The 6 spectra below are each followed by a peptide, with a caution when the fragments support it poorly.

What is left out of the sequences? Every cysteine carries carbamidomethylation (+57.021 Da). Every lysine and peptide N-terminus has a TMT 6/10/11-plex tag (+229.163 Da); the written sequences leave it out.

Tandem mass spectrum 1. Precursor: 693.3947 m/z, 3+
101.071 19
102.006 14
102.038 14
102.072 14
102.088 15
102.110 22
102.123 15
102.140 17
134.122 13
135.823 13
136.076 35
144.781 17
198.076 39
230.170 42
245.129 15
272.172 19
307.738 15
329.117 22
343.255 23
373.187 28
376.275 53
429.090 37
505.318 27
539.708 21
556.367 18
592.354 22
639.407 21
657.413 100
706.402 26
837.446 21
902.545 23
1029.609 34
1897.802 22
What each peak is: 376.275 is y1, 505.318 is y2, 592.354 is y3, 706.402 is y4, 837.446 is y5, 343.255 is b1, 556.367 is b3, 657.413 is b4, 1029.609 is b7, 639.407 is b4-H2O, 245.129 is internal PF, 373.187 is internal PFQ, 101.071 is imm. Q, 230.170 is intact tag
Best candidate: IVNTPFQVLMNSEK
How sure: confident
Competing matches: none close

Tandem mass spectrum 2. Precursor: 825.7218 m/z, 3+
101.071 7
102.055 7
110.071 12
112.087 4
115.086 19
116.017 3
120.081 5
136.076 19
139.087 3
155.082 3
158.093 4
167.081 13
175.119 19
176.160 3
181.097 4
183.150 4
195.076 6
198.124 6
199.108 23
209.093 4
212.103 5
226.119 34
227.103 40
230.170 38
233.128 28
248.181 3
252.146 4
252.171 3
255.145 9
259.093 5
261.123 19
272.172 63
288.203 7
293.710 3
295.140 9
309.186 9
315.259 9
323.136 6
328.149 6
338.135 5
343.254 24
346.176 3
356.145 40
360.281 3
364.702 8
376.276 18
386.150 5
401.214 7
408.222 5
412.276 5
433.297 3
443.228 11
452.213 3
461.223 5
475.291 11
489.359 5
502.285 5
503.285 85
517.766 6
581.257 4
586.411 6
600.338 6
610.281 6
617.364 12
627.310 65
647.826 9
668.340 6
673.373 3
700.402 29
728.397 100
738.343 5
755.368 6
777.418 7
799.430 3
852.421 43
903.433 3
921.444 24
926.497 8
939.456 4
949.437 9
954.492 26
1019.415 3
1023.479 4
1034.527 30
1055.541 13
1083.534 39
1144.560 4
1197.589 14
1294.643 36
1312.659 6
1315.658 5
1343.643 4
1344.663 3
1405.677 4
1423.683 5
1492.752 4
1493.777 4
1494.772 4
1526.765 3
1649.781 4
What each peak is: 175.119 is y1, 272.172 is y2, 401.214 is y3, 627.310 is y5, 755.368 is y6, 852.421 is y7, 1019.415 is y8, 343.254 is b1, 503.285 is b2, 600.338 is b3, 728.397 is b4, 954.492 is b6, 1083.534 is b7, 1343.643 is b9, 158.093 is y1-NH3, 255.145 is y2-NH3, 610.281 is y5-NH3, 738.343 is y6-NH3, 921.444 is y8-H3PO4, 461.223 is y8-H3PO4 2+, 1034.527 is y9-H3PO4, 517.766 is y9-H3PO4 2+, 1197.589 is y10-H3PO4, 1294.643 is y11-H3PO4, 647.826 is y11-H3PO4 2+, 1423.683 is y12-H3PO4, 1649.781 is y14-H3PO4, 315.259 is a1, 475.291 is a2, 700.402 is a4, 926.497 is a6, 1055.541 is a7, 1315.658 is a9, 198.124 is internal PQ-CO, 199.108 is internal PE-CO, 209.093 is internal PE-H2O, 226.119 is internal PQ, 227.103 is internal PE, 233.128 is internal PY-CO, 259.093 is internal EE, 261.123 is internal PY, 338.135 is internal PEE-H2O, 356.145 is internal PEE, 386.150 is internal CPQ, 452.213 is internal PQPE, 581.257 is internal PQPEE, 101.071 is imm. Q, 102.055 is imm. E, 112.087 is imm. R-NH3, 136.076 is imm. Y, 230.170 is intact tag
Best candidate: LCPQPEEPYLS(ph)PQPEEPR
How sure: confident
Competing matches: none close

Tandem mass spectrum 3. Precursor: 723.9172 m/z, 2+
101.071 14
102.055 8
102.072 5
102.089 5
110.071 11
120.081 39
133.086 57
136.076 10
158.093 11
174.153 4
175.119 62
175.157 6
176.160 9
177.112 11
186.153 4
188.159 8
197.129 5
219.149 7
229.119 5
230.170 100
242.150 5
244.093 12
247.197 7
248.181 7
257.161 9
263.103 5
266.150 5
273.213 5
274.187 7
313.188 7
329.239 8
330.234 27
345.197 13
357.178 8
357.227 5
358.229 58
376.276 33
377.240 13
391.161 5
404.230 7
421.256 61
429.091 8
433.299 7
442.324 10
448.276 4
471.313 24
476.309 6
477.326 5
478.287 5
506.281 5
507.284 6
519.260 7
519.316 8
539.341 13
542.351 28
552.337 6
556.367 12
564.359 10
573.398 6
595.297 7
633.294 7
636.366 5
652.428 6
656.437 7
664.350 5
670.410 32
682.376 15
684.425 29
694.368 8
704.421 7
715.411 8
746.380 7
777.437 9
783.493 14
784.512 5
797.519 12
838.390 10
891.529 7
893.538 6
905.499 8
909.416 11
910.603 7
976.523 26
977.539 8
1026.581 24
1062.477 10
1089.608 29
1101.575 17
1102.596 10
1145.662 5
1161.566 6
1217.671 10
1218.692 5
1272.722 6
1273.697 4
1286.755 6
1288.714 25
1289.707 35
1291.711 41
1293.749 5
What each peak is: 175.119 is y1, 274.187 is y2, 421.256 is y3, 664.350 is y5, 777.437 is y6, 976.523 is y8, 1089.608 is y9, 358.229 is b1, 471.313 is b2, 542.351 is b3, 670.410 is b4, 783.493 is b5, 1026.581 is b7, 1272.722 is b9, 158.093 is y1-NH3, 257.161 is y2-NH3, 404.230 is y3-NH3, 519.260 is y4-NH3, 893.538 is b6-H2O, 330.234 is a1, 715.411 is precursor-NH3 2+, 313.188 is internal IAQ, 357.178 is internal LQD, 391.161 is internal QDF, 101.071 is imm. Q, 120.081 is imm. F, 230.170 is intact tag
Best candidate: QIAQLQDFVR
How sure: confident
Competing matches: none close

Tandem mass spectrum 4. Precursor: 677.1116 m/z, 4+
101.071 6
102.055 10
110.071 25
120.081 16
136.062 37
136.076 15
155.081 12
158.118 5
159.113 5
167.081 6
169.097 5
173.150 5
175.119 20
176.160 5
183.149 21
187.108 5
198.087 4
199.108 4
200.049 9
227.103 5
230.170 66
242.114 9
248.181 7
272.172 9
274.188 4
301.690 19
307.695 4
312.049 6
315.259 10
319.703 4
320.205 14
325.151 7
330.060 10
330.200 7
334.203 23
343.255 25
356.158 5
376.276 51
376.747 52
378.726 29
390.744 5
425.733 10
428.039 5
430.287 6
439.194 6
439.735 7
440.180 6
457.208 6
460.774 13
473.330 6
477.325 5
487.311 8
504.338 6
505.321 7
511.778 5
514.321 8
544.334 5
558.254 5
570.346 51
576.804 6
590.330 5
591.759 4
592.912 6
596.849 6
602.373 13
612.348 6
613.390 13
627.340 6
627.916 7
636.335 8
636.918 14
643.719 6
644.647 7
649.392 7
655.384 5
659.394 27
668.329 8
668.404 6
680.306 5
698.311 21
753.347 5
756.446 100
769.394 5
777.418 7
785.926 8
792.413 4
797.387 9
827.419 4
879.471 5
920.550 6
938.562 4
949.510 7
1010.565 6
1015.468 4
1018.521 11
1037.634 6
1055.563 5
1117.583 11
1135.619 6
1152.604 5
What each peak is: 376.276 is y1, 505.321 is y2, 602.373 is y3, 301.690 is y3 2+, 659.394 is y4, 330.200 is y4 2+, 756.446 is y5, 378.726 is y5 2+, 785.926 is y14 2+, 430.287 is b2, 487.311 is b3, 668.329 is b4, 949.510 is b7, 777.418 is y14-NH3 2+, 1010.565 is y19-H2O 2+, 570.346 is b4-H3PO4, 938.562 is b8-H3PO4, 1018.521 is b8-H2O, 1037.634 is b9-H3PO4, 1117.583 is b9-H2O, 242.114 is internal PGS, 457.208 is internal PGSTN, 558.254 is internal PGSTNT, 102.055 is imm. E, 230.170 is intact tag
Best candidate: TVGT(ph)PIASVPGSTNTGTVPGPEK
How sure: confident
Competing matches: none close

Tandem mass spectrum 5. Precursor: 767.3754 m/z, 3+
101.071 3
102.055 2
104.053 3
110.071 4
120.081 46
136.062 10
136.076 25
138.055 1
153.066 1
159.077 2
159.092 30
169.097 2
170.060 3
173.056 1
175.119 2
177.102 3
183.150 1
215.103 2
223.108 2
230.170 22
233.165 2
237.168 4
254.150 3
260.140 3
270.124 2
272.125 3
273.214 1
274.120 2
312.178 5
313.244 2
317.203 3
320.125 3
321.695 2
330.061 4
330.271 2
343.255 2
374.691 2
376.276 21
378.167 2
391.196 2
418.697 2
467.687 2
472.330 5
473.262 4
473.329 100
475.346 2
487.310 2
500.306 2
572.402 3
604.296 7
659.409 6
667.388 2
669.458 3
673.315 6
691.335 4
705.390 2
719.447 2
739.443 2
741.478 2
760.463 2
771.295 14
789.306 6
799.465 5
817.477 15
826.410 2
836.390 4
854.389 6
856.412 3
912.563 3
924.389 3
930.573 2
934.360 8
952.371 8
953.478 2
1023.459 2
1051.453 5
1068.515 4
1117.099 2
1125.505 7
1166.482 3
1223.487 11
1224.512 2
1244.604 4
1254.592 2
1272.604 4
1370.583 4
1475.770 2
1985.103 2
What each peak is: 376.276 is y1, 473.329 is y2, 237.168 is y2 2+, 659.409 is y3, 760.463 is y4, 817.477 is y5, 317.203 is b1, 789.306 is b5, 952.371 is b6, 1223.487 is b9, 321.695 is y3-NH3 2+, 799.465 is y5-H2O, 473.262 is b3-H3PO4, 604.296 is b4-H3PO4, 691.335 is b5-H3PO4, 771.295 is b5-H2O, 854.389 is b6-H3PO4, 934.360 is b6-H2O, 1125.505 is b9-H3PO4, 159.077 is internal GT, 173.056 is internal DG, 215.103 is internal VD, 272.125 is internal VDG, 320.125 is internal DGF, 378.167 is internal YVD, 104.053 is imm. M, 120.081 is imm. F, 136.076 is imm. Y, 159.092 is imm. W, 230.170 is intact tag
Best candidate: SSS(ph)MSYVDGFIGTWPK
How sure: tentative
Competing matches: SS(ph)SMSYVDGFIGTWPK [tentative]
The doubt is over which residue is modified.

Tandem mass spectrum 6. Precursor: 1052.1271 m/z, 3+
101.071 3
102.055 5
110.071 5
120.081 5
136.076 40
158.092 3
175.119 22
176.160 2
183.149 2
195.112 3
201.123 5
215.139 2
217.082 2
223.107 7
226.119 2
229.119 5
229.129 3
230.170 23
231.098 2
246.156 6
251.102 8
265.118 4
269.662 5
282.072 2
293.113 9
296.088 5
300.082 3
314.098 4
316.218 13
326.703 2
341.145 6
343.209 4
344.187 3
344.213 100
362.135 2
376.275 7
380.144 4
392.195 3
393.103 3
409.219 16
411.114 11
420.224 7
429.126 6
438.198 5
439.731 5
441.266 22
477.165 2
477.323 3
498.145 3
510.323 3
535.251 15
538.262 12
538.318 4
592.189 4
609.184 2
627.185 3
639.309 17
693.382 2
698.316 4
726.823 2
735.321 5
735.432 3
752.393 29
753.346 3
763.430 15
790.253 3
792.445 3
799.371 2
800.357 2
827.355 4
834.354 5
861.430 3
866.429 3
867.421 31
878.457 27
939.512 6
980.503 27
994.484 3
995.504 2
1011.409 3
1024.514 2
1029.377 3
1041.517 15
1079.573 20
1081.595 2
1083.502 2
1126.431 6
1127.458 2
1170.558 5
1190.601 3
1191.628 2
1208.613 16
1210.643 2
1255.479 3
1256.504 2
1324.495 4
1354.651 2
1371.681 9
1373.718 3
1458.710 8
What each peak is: 175.119 is y1, 246.156 is y2, 409.219 is y3, 538.262 is y4, 639.309 is y5, 752.393 is y6, 867.421 is y7, 980.503 is y8, 1079.573 is y9, 1208.613 is y10, 1371.681 is y11, 1458.710 is y12, 344.213 is b1, 441.266 is b2, 538.318 is b3, 763.430 is b5, 878.457 is b6, 1041.517 is b7, 1170.558 is b8, 158.092 is y1-NH3, 229.129 is y2-NH3, 392.195 is y3-NH3, 1190.601 is y10-H2O, 1354.651 is y11-NH3, 861.430 is b6-NH3, 316.218 is a1, 510.323 is a3, 735.432 is a5, 195.112 is internal PP, 201.123 is internal EV-CO, 215.139 is internal LT, 217.082 is internal ES, 223.107 is internal SY-CO, 226.119 is internal PQ, 229.119 is internal EV, 231.098 is internal TE, 251.102 is internal SY, 265.118 is internal YE-CO, 293.113 is internal YE, 341.145 is internal PQD, 362.135 is internal ESY-H2O, 380.144 is internal ESY, 420.224 is internal PPPQ, 438.198 is internal PPQD, 535.251 is internal PPPQD, 698.316 is internal PPPQDY, 101.071 is imm. Q, 102.055 is imm. E, 136.076 is imm. Y, 230.170 is intact tag
Best candidate: NPPPQDYES(ph)DDESYEVLDLTEYAR
How sure: confident
Competing matches: none close

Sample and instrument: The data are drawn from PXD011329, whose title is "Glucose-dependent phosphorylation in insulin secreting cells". The sample under study is from Rattus norvegicus. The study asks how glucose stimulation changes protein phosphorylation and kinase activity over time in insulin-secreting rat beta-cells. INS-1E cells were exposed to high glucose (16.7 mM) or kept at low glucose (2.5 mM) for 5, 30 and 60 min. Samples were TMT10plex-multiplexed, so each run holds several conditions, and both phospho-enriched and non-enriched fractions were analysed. The digest was prepared with trypsin. Acquisition instrument: LTQ Orbitrap Elite.